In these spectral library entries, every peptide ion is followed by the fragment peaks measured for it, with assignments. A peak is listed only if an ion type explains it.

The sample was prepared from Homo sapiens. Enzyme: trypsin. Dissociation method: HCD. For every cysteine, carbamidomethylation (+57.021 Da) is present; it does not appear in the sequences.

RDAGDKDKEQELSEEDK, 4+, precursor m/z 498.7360
102.055 | 0.286 E immonium
129.102 | 0.385 y1-H2O
130.087 | 0.131 y1-NH3
147.113 | 0.247 y1
217.082 | 0.140 int. SE
244.129 | 0.068 y2-H2O
245.077 | 0.056 int. ED
262.140 | 0.367 y2
272.136 | 0.288 b2
313.156 | 0.057 b6-H2O++
373.172 | 0.135 y3-H2O
379.674 | 0.102 b7++
391.183 | 0.098 y3
400.194 | 0.141 b4
424.866 | 0.108 b11+++
462.558 | 0.135 b12+++
493.238 | 0.060 y12+++
494.232 | 0.269 precursor-H2O++++
494.481 | 0.380 precursor-NH3++++
494.731 | 0.285 precursor-NH3++++ M+1
502.214 | 0.056 y4-H2O
508.244 | 0.083 b9++
515.221 | 0.311 b5
520.226 | 0.161 y4
563.761 | 0.112 b10-NH3++
572.277 | 0.154 b10++
574.268 | 0.208 y15+++
577.601 | 0.085 b15+++
589.247 | 0.057 y5-H2O
607.257 | 1.000 y5
615.938 | 0.057 b16+++
627.787 | 0.064 b11-H2O++
628.286 | 0.160 b11-NH3++
636.794 | 0.500 b11++
675.304 | 0.169 y11++
684.831 | 0.071 b12-NH3++
693.332 | 0.147 b12++
720.342 | 0.281 y6
736.847 | 0.088 b13++
801.373 | 0.109 b14++
849.385 | 0.146 y7
Confidence: 0.99